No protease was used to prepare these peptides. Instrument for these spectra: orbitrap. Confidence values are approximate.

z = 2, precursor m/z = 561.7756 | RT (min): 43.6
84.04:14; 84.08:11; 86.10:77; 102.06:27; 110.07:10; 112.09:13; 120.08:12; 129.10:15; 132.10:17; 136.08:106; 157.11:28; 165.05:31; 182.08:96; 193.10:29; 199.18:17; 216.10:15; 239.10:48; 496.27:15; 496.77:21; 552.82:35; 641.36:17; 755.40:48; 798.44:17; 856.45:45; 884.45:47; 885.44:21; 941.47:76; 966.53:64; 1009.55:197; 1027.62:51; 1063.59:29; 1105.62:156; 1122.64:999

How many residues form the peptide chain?
Number of residues: 9.

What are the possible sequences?
LLREENEGY [0.99]

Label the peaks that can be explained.
y1 +Y 182.08; y2 +G 239.10; b5 641.36; b6 +N 755.40; b7 +E 884.45; b8 +G 941.47; a2 199.18; imm E-18 84.04; imm L/I 86.10; imm E 102.06; imm R-17 112.09; imm Y 136.08